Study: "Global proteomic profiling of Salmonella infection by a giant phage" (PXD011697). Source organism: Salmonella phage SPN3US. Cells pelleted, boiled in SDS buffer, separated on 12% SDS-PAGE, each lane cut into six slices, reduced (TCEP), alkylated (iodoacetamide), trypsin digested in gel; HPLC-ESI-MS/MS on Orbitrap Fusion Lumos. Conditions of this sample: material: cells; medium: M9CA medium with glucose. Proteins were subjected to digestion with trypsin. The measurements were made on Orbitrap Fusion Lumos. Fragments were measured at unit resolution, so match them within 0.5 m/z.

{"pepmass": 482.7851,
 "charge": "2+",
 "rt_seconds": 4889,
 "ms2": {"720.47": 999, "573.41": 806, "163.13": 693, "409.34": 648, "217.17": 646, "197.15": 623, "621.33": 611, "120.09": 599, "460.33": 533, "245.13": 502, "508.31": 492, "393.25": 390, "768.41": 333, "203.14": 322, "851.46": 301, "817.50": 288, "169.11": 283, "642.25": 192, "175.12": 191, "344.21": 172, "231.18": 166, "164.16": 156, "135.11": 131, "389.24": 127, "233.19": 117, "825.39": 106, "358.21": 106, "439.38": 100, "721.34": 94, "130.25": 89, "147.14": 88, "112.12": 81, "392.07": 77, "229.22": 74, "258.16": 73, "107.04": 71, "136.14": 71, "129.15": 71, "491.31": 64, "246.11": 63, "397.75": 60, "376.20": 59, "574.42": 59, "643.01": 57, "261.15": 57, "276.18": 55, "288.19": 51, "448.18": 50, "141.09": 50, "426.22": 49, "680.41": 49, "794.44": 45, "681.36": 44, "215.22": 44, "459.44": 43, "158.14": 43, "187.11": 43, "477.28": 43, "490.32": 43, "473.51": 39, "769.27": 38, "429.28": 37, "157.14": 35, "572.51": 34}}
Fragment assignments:
mz,ion
157.14,y_1-H2O
158.14,y_1-NH3
175.12,y_1
217.17,a_2
245.13,b_2
288.19,y_2
389.24,y_3
392.07,b_3
409.34,y_7++
460.33,y_4
477.28,a_4
573.41,y_5
574.42,y_5 M+1
720.47,y_6
721.34,y_6 M+1
817.50,y_7
Peptide call: FPFLATLR (50%); FPFIATLR (50%)
Mass alone cannot separate the I and L versions.